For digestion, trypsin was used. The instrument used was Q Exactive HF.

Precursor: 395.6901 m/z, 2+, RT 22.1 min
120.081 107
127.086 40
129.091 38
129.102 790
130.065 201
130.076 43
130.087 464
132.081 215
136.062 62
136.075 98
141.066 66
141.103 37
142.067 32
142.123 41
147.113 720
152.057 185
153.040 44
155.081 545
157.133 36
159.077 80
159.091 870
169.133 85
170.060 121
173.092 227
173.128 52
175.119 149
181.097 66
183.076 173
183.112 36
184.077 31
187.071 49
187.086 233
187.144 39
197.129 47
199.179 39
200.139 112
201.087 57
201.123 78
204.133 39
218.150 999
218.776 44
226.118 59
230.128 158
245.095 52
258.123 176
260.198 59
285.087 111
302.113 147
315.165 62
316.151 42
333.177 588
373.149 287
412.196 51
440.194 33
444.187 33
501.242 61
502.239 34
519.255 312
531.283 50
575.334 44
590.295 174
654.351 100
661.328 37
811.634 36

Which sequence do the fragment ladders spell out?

The precursor's neutral mass is 789.366 Da, given m/z 395.6901 and charge 2+.

We read the y series from the C-terminus, starting from water plus a proton (19.018):
y1 147.113: +128.095 = K
y2 218.150: +71.037 = A
y3 333.177: +115.027 = D
y4 519.255: +186.078 = W
y5 590.295: +71.040 = A
y6 661.328: +71.033 = A
Gap between the last y ion and the whole peptide (MH+): 129.04 = E

The match is EAAWDAK (calculated mass 789.366 Da).

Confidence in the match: 99%
Peaks accounted for: 218.150 y2, 159.091 imm. W, 129.102 y1-18, 147.113 y1, 333.177 y3, 130.087 y1-17, 519.255 y4, 373.149 internal-AWD, 173.092 a2, 258.123 internal-AW, 590.295 y5, 183.076 b2-18, 230.128 internal-AW-28, 302.113 internal-WD, 200.139 y2-18, 159.077 internal-DA-28, 201.123 y2-17, 315.165 y3-18, 501.242 y4-18, 201.087 b2, 187.071 internal-DA, 316.151 y3-17, 661.328 y6, 440.194 b4-18, 444.187 internal-AAWD